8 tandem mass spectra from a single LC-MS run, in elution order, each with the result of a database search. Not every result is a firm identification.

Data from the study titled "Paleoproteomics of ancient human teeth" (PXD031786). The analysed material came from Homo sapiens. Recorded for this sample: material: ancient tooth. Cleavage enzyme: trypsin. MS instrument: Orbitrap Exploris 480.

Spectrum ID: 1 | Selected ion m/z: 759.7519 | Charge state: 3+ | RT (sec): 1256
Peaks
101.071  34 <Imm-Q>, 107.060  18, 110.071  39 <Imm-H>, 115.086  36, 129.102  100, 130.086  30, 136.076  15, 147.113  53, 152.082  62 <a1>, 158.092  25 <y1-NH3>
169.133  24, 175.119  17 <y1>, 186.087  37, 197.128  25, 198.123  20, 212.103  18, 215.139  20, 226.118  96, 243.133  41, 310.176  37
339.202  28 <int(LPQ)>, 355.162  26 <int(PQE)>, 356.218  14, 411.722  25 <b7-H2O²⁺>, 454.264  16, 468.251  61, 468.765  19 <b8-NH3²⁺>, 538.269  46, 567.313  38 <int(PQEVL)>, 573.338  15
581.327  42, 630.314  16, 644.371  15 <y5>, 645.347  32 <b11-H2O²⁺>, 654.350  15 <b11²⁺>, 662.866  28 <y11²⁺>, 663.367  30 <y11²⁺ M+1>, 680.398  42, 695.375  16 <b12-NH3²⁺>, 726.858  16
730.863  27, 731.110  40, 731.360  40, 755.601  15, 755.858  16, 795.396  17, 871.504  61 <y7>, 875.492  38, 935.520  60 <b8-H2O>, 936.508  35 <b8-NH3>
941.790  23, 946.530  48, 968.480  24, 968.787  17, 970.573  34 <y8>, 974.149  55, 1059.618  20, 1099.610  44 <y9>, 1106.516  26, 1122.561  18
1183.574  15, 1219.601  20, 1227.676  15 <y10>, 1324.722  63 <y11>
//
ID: (ac)-HPIKHQGLPQEVLNENLLR
ID confidence: less likely
Other contenders: none in contention

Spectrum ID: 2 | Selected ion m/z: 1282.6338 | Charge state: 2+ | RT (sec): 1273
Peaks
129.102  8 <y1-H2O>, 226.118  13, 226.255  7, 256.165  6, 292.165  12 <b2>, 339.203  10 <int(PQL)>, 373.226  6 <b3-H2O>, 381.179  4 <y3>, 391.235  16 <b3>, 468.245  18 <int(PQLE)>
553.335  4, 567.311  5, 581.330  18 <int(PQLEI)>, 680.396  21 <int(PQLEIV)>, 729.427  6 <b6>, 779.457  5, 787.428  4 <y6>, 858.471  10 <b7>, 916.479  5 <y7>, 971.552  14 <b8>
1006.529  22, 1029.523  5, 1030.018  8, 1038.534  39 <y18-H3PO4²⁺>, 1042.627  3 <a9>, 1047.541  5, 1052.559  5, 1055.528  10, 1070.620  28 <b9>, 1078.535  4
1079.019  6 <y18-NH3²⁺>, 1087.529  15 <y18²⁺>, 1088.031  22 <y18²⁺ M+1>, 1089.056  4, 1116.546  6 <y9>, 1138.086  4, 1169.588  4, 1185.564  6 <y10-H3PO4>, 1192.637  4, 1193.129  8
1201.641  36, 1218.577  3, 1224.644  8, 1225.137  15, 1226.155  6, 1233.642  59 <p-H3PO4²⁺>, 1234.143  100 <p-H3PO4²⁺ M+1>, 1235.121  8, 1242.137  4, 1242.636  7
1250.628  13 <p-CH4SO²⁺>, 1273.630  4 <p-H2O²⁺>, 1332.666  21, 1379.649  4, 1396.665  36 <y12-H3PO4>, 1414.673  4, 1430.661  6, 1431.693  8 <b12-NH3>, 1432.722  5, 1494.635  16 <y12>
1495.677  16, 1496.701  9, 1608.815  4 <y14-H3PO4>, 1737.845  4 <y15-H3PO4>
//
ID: YKVPQLEIVPNS(ph)AEERLHSM(ox)K
ID confidence: almost certain
Other contenders: none in contention
Modified residues: phosphorylation on S12 and oxidation on M20 | Monoisotopic mass: 2563.2506 Da | Error: +1.0 ppm

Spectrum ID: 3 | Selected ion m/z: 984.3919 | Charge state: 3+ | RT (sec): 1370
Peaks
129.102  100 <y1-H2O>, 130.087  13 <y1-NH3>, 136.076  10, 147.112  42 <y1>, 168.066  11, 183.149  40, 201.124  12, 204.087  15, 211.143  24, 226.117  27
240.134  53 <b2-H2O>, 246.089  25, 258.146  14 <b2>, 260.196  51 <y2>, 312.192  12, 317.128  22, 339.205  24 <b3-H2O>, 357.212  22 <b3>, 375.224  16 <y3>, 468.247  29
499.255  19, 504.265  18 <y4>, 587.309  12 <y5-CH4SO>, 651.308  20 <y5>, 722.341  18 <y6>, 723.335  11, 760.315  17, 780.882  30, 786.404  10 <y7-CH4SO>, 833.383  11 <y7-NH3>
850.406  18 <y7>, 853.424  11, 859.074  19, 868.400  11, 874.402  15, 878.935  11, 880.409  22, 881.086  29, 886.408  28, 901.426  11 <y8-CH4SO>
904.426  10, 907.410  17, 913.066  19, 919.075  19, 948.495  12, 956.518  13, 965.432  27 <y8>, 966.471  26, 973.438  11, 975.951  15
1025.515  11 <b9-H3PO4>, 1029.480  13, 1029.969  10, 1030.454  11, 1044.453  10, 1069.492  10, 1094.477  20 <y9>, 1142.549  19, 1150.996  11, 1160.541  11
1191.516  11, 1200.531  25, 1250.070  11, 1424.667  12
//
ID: EKVNELS(ph)KDIGS(ph)ES(ph)TEDQAM(ox)EDIK
ID confidence: about even
Other contenders: EKVNELS(ph)KDIGSES(ph)T(ph)EDQAM(ox)EDIK - less likely; EKVNELS(ph)KDIGS(ph)EST(ph)EDQAM(ox)EDIK - less likely; EKVNELSKDIGS(ph)ES(ph)T(ph)EDQAM(ox)EDIK - less likely
The peaks do not settle the modification site.

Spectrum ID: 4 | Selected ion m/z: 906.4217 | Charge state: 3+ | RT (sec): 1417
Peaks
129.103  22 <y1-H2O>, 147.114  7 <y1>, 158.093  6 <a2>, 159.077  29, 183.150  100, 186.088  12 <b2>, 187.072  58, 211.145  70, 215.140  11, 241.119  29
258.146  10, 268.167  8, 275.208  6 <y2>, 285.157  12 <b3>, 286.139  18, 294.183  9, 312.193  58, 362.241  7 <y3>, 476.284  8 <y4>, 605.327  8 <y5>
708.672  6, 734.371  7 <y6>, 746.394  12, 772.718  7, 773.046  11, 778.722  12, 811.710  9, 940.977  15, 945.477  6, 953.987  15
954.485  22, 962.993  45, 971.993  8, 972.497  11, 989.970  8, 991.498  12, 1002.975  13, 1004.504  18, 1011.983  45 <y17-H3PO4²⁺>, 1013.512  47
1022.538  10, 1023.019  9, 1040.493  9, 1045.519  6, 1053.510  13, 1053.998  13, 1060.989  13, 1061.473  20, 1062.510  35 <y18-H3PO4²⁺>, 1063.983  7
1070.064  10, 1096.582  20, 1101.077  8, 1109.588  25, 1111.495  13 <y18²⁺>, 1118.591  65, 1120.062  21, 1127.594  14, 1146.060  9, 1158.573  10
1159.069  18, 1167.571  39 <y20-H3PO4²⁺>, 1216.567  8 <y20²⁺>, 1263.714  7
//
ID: NAVPITPTLNREQLS(ph)TS(ph)EENSKK isolated at M+1
ID confidence: about even
Other contenders: NAVPITPTLNREQLS(ph)T(ph)SEENSKK isolated at M+1 - less likely; NAVPITPTLNREQLST(ph)S(ph)EENSKK isolated at M+1 - less likely; NAVPITPT(ph)LNREQLS(ph)TSEENSKK isolated at M+1 - less likely
The peaks do not settle the modification site.

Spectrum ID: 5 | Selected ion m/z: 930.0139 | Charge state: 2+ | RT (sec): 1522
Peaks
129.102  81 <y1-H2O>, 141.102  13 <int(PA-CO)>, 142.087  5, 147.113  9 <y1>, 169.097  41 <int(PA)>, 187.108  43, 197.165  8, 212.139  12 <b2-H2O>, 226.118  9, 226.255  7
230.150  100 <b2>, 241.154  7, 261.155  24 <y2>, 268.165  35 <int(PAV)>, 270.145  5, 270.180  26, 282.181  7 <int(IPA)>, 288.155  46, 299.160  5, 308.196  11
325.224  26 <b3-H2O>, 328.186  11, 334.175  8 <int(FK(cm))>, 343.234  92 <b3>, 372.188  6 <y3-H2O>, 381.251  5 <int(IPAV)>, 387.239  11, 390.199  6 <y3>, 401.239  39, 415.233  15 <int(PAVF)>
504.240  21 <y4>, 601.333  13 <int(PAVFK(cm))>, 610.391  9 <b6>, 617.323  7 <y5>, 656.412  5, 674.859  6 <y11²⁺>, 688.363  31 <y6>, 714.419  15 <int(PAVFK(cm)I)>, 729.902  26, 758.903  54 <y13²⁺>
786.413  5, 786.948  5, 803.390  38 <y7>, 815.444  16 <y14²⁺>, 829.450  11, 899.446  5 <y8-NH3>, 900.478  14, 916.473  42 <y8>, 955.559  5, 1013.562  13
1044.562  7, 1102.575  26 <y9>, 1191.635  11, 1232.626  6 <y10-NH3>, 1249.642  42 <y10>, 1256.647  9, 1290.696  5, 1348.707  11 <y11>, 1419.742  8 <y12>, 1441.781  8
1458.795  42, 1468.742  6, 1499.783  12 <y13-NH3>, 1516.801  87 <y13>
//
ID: TKIPAVFK(cm)IDALNENK
ID confidence: more likely than not
Other contenders: none in contention

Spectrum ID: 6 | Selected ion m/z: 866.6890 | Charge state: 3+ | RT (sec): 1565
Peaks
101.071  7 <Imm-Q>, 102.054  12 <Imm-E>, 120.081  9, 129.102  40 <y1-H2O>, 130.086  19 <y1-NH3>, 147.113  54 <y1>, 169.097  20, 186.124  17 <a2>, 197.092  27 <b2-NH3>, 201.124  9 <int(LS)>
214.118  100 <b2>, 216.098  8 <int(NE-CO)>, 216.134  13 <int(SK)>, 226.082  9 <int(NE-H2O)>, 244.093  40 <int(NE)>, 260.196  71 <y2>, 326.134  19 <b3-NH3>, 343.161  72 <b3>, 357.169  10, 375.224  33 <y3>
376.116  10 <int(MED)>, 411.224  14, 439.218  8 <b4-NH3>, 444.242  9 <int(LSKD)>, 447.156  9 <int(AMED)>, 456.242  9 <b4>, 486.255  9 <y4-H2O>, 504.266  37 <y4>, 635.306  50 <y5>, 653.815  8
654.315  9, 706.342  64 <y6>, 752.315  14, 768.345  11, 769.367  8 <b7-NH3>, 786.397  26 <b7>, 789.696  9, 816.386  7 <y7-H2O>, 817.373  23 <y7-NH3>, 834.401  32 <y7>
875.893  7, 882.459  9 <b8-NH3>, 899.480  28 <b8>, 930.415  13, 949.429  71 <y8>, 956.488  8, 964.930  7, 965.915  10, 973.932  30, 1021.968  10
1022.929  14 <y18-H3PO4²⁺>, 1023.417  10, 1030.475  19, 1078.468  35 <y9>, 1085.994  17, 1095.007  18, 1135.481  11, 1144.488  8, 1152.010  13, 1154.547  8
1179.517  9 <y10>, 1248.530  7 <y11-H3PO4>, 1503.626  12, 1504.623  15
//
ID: VNELSKDIGS(ph)ES(ph)TEDQAMEDIK
ID confidence: highly likely
Other contenders: none in contention
Modified residues: phosphorylation on S10 and phosphorylation on S12 | Monoisotopic mass: 2597.0493 Da | Error: -1.6 ppm

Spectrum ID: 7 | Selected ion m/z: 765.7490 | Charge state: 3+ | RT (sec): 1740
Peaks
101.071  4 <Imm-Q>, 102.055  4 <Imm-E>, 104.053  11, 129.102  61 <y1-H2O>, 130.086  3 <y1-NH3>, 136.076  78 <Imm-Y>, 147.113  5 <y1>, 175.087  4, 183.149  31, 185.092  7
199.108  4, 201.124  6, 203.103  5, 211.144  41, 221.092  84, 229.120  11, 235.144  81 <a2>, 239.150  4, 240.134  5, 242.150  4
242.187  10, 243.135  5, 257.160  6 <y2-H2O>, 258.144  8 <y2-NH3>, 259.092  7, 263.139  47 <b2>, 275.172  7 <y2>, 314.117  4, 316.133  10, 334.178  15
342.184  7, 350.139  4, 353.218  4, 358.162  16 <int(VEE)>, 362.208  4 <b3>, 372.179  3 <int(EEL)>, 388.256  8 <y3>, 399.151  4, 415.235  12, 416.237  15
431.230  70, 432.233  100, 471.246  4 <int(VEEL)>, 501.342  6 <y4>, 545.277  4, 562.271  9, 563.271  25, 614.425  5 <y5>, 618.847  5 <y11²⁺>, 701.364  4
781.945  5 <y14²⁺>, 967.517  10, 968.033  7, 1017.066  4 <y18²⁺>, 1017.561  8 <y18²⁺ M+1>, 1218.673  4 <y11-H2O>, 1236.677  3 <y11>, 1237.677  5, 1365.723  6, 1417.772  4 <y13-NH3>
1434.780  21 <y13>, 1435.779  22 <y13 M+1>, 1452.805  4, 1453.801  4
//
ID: VYVEELKPTPE(-h2o)GDLEILLQK
ID confidence: less likely
Other contenders: VYVEELKPTPEGDLE(-h2o)ILLQK - less likely; VYVEELKPTPEGD(-h2o)LEILLQK - less likely
The peaks do not settle the modification site.

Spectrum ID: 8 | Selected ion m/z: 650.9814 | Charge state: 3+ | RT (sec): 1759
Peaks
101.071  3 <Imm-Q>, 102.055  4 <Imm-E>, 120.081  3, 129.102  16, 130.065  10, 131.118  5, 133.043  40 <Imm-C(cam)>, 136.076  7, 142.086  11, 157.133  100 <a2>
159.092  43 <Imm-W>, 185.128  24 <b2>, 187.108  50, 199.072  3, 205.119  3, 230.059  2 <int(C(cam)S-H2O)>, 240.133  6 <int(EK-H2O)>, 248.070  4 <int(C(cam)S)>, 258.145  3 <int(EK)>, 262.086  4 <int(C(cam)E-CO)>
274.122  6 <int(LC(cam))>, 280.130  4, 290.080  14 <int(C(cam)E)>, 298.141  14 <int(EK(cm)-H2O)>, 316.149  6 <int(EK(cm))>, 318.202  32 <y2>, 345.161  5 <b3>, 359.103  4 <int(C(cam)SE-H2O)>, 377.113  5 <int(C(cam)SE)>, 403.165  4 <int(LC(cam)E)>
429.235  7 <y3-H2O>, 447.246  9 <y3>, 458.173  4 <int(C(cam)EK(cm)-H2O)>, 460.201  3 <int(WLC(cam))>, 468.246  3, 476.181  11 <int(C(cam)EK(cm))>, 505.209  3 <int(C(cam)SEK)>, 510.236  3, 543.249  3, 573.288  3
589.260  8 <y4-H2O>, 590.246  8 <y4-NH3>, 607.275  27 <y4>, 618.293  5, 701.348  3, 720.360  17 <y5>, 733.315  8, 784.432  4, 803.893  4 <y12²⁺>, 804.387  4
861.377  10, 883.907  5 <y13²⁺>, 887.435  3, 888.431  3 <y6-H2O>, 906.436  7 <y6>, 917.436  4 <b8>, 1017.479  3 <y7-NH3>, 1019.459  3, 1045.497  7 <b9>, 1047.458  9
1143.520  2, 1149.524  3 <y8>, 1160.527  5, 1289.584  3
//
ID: ALC(cam)SEKLDQWLC(cam)EK(cm)L
ID confidence: more likely than not
Other contenders: none in contention